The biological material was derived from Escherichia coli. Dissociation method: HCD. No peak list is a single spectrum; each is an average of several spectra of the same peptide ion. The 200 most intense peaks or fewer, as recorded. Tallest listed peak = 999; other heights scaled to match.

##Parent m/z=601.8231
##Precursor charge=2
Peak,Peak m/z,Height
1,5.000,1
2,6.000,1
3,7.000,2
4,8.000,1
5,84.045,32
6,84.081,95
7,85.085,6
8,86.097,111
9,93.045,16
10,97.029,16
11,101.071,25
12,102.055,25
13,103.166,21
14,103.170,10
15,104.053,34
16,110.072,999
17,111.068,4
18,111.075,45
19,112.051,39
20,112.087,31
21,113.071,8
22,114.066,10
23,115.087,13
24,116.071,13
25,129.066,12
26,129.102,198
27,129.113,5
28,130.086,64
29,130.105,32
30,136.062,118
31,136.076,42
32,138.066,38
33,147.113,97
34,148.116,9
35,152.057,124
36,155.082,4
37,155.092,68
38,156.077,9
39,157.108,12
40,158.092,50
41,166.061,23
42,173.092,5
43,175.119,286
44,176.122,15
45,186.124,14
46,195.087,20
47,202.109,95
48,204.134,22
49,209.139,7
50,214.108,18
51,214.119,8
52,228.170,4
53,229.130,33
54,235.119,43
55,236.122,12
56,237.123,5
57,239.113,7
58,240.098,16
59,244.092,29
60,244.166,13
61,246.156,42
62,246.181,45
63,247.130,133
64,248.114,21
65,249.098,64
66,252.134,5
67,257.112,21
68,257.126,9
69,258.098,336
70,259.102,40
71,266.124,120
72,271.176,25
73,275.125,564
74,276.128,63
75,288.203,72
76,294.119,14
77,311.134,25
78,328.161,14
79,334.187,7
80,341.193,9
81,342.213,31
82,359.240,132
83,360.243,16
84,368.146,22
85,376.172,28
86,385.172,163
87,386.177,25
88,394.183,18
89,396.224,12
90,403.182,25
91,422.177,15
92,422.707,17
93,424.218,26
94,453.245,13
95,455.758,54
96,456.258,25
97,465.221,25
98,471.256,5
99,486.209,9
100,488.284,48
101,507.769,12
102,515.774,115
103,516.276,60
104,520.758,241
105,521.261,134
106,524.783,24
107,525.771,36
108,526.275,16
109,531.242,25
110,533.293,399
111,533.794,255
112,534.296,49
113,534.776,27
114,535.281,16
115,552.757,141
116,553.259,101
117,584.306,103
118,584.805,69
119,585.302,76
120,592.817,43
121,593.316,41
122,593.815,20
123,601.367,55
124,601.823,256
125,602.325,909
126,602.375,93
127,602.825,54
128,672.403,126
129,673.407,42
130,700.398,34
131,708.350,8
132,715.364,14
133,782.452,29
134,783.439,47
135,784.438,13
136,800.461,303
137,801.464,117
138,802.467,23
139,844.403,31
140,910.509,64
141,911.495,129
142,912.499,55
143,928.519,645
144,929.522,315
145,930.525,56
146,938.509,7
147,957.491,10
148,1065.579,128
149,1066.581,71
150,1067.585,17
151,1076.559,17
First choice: HHQQALEIAR
Probability correct: 0.99
Modifications: none | Molecular formula: C51H83N19O15 | Monoisotopic mass: 1201.6316 Da | Matched intensity: 59% | Protein's organism: Escherichia coli | Residues the ladder does not order: A5-L6
Ion assignments: y1+ = 175.119; y2+ = 246.156; y3+ = 359.240; y4+ = 488.284; y6+ = 672.403; y7+ = 800.461; y8+ = 928.519; y9+ = 1065.579; y9++ = 533.293; b2+ = 275.125; b3+ = 403.182; b4+ = 531.242; b6+ = 715.364; b7+ = 844.403; b7++ = 422.707; b8+ = 957.491; y1-H2O+ = 157.108; y1-NH3+ = 158.092; y2-NH3+ = 229.130; y3-NH3+ = 342.213; y4-NH3+ = 471.256; y7-H2O+ = 782.452; y7-NH3+ = 783.439; y8-H2O+ = 910.509; y8-NH3+ = 911.495; y8-H2O++ = 455.758; y9-NH3++ = 524.783; b2-H2O+ = 257.112; b3-H2O+ = 385.172; a2+ = 247.130; precursor-H2O++ = 592.817; precursor++ = 601.823; int. QQ = 257.126; int. HQ = 266.124; int. QQA = 328.161; int. HQQ = 394.183; int. HQQA = 465.221; imm E-H2O = 84.045; imm L/I = 86.097; imm Q = 101.071; imm E = 102.055; imm H = 110.072; imm R-NH3 = 112.087; imm R = 129.113; imm H M+1 = 111.075; y1+ M+1 = 176.122; b2+ M+1 = 276.128; y3+ M+1 = 360.243; b3-H2O+ M+1 = 386.177; y8-H2O++ M+1 = 456.258; y9++ M+1 = 533.794; y9++ M+2 = 534.296; precursor-H2O++ M+1 = 593.316; precursor-H2O++ M+2 = 593.815; y6+ M+1 = 673.407; y7-NH3+ M+1 = 784.438; y7+ M+1 = 801.464; y7+ M+2 = 802.467; y8-NH3+ M+1 = 912.499; y8+ M+1 = 929.522; y8+ M+2 = 930.525; y9+ M+1 = 1066.581; y9+ M+2 = 1067.585